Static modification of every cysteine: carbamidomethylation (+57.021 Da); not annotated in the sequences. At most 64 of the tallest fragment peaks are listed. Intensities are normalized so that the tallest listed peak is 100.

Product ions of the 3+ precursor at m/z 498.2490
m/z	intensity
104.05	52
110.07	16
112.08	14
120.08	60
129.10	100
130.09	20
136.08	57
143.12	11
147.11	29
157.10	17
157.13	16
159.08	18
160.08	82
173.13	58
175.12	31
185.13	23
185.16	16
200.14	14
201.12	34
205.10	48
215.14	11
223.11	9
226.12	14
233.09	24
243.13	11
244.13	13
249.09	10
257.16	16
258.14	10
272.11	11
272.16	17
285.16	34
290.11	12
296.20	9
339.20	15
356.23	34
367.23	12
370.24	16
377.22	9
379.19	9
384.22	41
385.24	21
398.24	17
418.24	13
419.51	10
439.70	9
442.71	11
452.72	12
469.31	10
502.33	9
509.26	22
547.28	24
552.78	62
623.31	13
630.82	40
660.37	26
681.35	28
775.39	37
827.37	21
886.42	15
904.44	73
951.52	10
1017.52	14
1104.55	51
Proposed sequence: MTGVSIEDLEKDR
Estimated probability: 99%
Chemical formula: C61H105N17O24S
Monoisotopic mass: 1491.7239 Da
Matched intensity: 40%
Backbone bonds with an ion: 11 of 12
Organism: Bacillus atrophaeus
Neutral mass: 1491.725 Da
Identified fragments: 104.05 (imm. M), 175.12 (y1), 205.10 (a2), 226.12 (internal-GVS-H2O), 233.09 (b2), 244.13 (internal-GVS), 258.14 (internal-TGV), 272.11 (b3-H2O), 290.11 (b3), 418.24 (y3), 452.72 (y7²⁺), 509.26 (y8²⁺), 547.28 (y4), 552.78 (y9²⁺), 630.82 (y11²⁺), 660.37 (y5), 681.35 (y12²⁺), 775.39 (y6), 886.42 (y7-H2O), 904.44 (y7), 1017.52 (y8), 1104.55 (y9)

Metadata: The biological material was derived from Bacillus atrophaeus ATCC 9372. Cleavage enzyme: trypsin. The instrument in this experiment was Q Exactive HF.